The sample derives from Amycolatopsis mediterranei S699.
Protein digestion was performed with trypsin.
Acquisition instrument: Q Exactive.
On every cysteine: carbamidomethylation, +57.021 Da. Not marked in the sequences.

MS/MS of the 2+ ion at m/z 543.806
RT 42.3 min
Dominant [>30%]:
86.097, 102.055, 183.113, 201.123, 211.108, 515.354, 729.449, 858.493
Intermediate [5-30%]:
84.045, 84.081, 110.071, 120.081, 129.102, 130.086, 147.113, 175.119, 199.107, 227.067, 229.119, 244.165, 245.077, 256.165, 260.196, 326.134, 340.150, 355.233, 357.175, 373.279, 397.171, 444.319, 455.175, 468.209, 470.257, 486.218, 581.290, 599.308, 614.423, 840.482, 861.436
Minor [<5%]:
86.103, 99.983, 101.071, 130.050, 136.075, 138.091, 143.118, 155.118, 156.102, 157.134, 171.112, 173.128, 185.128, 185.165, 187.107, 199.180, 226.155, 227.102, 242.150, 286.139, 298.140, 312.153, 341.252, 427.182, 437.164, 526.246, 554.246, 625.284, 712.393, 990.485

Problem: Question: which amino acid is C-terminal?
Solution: It is lysine (K).

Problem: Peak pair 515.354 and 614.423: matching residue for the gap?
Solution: The gap amounts to 99.069; the matching residue is valine (V) at residue mass 99.068.

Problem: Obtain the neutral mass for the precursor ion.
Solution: That works out to 1085.597 Da: (m/z − 1.00728) × 2.

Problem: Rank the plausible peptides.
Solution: EVEDVAALIK
Estimated confidence: 0.99

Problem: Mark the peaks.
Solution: E-H2O immonium = 84.045, K-NH3 immonium = 84.081, L/I immonium = 86.097, a1 = 102.055, y1-H2O = 129.102, y1-NH3 = 130.086, VA-CO internal = 143.118, y1 = 147.113, AL-CO internal = 157.134, VA internal = 171.112, AL internal = 185.128, a2 = 201.123, b2-H2O = 211.108, ED-H2O internal = 227.067, b2 = 229.119, VAA internal = 242.150, ED internal = 245.077, AAL internal = 256.165, y2 = 260.196, DVA internal = 286.139, b3-H2O = 340.150, VAAL internal = 355.233, DVAA internal = 357.175, y3 = 373.279, y4 = 444.319, b4-H2O = 455.175, y5 = 515.354, b5-H2O = 554.246, y6 = 614.423, b6-H2O = 625.284, y7 = 729.449, y8-H2O = 840.482, y8 = 858.493

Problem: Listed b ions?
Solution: b2.

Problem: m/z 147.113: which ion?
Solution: m/z 147.113 is due to y1, that is, the last residue (K), charge 1+.

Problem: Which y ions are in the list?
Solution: y1, y2, y3, y4, y5, y6, y7 and y8.

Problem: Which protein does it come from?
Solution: Hydrolase (RAM_39420, A0A9R0P4U0), residues 73 to 82.